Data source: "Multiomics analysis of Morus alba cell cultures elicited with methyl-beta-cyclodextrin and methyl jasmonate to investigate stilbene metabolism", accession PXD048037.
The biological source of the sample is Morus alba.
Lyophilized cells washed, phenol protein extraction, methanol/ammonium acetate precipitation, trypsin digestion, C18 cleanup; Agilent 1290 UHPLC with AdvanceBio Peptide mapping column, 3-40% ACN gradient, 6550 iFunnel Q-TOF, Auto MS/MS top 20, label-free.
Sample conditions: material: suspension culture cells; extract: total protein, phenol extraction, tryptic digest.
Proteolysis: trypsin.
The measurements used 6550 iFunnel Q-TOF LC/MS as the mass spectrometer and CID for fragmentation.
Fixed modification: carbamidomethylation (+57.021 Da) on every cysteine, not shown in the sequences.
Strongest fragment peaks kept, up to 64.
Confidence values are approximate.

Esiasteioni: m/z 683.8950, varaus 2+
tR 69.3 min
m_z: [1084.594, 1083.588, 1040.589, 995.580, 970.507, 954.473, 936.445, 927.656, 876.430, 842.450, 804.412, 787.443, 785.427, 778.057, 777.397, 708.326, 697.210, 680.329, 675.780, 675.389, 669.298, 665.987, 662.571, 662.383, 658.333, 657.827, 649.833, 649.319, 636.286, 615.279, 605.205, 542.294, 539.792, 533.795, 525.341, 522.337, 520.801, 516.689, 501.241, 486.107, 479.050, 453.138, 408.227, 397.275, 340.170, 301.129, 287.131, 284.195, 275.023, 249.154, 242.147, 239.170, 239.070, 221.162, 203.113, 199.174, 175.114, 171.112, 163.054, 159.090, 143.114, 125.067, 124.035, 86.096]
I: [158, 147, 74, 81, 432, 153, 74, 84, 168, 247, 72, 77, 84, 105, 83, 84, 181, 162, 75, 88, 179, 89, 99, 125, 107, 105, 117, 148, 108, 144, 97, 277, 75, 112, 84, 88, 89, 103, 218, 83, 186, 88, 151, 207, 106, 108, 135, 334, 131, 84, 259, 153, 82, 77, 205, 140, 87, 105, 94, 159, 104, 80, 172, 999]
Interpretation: GLIIQGK[+43.0058]LYYR
Match confidence: 0.90
Other candidates: nothing close
Theoretical neutral mass: 1365.7769 Da
Precursor mass error: -1.0 ppm
Share of listed intensity explained: 36%
Backbone bonds with an ion: 6 of 10
Measured neutral mass: 1365.775 Da
Residues the ladder does not order: G1-L2, K7-L8, Y9-R11
Marked peaks:
86.10 immonium L/I
171.11 b2
284.20 b3
397.28 b4
501.24 y3
525.34 b5
542.29 y8^2
675.39 parent-NH3^2
785.43 y5
842.45 y6
970.51 y7
1083.59 y8
1084.59 y8 M+1